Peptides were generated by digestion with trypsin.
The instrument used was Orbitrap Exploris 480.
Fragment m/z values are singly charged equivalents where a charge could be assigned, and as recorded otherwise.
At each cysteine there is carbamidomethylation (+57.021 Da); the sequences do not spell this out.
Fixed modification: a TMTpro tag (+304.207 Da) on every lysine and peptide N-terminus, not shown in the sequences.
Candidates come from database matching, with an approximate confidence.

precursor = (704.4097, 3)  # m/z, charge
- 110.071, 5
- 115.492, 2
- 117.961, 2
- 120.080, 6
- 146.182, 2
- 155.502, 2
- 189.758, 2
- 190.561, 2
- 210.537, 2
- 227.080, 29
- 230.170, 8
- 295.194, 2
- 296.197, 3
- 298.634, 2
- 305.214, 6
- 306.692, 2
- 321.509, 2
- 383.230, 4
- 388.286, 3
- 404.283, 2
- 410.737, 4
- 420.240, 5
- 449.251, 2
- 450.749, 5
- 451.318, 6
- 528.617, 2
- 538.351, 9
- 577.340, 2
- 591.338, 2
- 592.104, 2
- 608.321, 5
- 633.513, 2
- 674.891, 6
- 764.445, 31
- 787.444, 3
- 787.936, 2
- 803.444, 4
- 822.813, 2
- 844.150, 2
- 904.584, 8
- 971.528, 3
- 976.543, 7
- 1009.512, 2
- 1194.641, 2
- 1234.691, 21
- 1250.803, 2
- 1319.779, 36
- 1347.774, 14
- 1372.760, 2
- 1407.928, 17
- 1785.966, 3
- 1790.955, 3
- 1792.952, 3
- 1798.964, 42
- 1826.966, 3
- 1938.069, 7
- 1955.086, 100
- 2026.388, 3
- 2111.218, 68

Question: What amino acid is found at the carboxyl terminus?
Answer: Lysine (K)

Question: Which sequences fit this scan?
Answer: DMLRPAVFIPESK (99%)

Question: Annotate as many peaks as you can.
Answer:
120.080,immonium F
305.214,tag ion
410.737,b4++
420.240,b1
450.749,b5-NH3++
451.318,y1
538.351,y2
764.445,y4
787.444,b11++
803.444,b4-NH3
971.528,b6-NH3
1234.691,b8
1319.779,a9
1347.774,b9
2111.218,precursor

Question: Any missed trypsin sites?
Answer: No, none.

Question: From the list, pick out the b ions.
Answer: b1, b4, b8, b9 and b11.

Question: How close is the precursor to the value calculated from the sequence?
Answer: The calculated m/z comes out at 704.4108, for an error of -1.6 ppm.